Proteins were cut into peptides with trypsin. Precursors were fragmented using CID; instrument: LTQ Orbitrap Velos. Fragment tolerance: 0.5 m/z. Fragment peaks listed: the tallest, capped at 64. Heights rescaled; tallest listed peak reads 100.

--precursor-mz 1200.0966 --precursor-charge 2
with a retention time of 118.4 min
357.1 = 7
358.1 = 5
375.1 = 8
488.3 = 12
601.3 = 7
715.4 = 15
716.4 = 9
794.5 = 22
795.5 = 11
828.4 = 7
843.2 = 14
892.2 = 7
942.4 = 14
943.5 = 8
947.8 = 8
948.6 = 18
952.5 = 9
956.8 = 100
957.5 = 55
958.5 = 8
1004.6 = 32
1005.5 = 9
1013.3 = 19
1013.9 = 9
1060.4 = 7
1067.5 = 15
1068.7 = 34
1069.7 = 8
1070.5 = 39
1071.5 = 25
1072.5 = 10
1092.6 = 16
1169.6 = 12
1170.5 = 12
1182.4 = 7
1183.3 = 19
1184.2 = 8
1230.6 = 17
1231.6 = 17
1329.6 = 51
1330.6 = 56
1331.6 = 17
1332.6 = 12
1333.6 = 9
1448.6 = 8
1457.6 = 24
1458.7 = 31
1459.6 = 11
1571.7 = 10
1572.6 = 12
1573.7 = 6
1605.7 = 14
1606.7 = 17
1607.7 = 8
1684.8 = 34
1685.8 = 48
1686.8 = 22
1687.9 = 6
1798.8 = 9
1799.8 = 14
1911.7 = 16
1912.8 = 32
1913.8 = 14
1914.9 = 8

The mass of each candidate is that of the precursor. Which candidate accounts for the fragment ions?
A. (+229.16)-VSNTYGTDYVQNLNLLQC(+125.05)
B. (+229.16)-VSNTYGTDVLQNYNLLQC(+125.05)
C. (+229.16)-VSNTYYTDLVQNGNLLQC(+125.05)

It is A, (+229.16)-VSNTYGTDYVQNLNLLQC(+125.05). Match counts for b and y ions: 20 for A, 12 for B and 10 for C.

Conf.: 99%
Assigned peaks:
1329.6,b10
1070.5,y8
1684.8,b13
1071.5,y8 iso1
1457.6,b11
794.5,b5
1230.6,b9
1606.7,y13 iso1
715.4,y5
1067.5,b8
942.4,y7
1605.7,y13
488.3,y3
1572.6,b12 iso1
1332.6,y10
1169.6,y9
795.5,b5 iso1
1571.7,b12
1798.8,b14
1333.6,y10 iso1
952.5,b7
716.4,y5 iso1
375.1,y2
943.5,y7 iso1
828.4,y6
601.3,y4
357.1,y2-H2O